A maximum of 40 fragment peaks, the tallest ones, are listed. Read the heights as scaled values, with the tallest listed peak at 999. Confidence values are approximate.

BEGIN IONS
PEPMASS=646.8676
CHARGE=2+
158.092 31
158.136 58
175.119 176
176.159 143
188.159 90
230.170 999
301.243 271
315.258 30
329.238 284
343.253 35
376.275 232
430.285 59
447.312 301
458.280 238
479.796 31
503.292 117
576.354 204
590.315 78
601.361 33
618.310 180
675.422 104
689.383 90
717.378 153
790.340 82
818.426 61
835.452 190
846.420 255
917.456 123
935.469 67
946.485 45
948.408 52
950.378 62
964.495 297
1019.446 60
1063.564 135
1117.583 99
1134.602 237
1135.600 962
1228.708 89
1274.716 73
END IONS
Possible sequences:
- [TMT6plex]-VEC[Carbamidomethyl]VEAK[TMT6plex], very high
PTMs: a TMT 6/10/11-plex tag on the N-terminus, carbamidomethylation on C3 and a TMT 6/10/11-plex tag on K7
Elemental formula: C50[13C]8H99N11[15N]2O17S
Calculated monoisotopic mass: 1291.7212 Da
Precursor mass error: -0.4 ppm
Share of listed intensity explained: 61%
Bond coverage: 6 of 6
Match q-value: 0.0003
Protein: Uncharacterized protein (NEMVEDRAFT_v1g233699, A7SXL2)
Assigned peaks:
230.170 cleaved tag
301.243 a1
329.238 b1
376.275 y1
430.285 a2
447.312 y2
458.280 b2
576.354 y3
590.315 a3
618.310 b3
675.422 y4
689.383 a4
717.378 b4
818.426 y5-NH3
835.452 y5
846.420 b5
917.456 b6
946.485 y6-H2O
964.495 y6

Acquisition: The sample was sourced from Nematostella vectensis. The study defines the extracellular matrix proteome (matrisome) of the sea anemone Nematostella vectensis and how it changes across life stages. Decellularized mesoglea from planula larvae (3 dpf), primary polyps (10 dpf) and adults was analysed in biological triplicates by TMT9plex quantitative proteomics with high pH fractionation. The sample: material: decellularized mesoglea (extracellular matrix). Proteolysis was carried out with trypsin. The instrument was Q Exactive.